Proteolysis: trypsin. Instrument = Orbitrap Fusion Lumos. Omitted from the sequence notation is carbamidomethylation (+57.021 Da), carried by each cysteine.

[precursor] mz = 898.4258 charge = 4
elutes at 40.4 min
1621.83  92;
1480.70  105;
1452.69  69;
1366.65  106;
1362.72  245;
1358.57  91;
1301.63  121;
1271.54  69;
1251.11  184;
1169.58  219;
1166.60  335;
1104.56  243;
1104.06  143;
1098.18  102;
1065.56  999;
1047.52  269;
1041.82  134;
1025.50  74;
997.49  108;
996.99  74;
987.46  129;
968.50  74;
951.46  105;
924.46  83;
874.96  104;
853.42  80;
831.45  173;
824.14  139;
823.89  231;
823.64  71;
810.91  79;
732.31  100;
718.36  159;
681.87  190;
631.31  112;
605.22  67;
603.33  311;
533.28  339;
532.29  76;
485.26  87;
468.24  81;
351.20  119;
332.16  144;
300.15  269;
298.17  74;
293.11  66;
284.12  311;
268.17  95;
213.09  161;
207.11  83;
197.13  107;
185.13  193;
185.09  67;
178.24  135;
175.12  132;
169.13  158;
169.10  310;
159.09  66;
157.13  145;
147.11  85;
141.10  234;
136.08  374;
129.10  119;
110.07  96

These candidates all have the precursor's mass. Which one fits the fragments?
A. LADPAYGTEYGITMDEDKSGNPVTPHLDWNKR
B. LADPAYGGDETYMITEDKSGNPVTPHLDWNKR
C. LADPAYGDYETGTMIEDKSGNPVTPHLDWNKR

B
For the b and y ions, the match counts are 20 for A, 25 for B and 21 for C.

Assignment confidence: 99%
Marked peaks:
175.12: y1
603.33: y4
718.36: y5
831.45: y6
968.50: y7
1065.56: y8
533.28: y8^2
1166.60: y9
1362.72: y11
681.87: y11^2
810.91: y14^2
874.96: y15^2
996.99: y17^2
1047.52: y18^2
1104.06: y19^2
1169.58: y20^2
1251.11: y21^2
1301.63: y22^2
1480.70: y26^2
987.46: y26^3
1041.82: y27^3
823.64: y29^4
185.13: b2
300.15: b3
468.24: b5
631.31: b6
157.13: a2
141.10: int. PA-CO
169.10: int. PA
169.13: int. PV-CO
185.09: int. DP-CO
197.13: int. PV
213.09: int. DP
284.12: int. ADP
298.17: int. PVT
332.16: int. PAY
110.07: imm. H
136.08: imm. Y
159.09: imm. W
823.89: y29^4 isotope
824.14: y29^4 2nd isotope
997.49: y17^2 isotope
1104.56: y19^2 isotope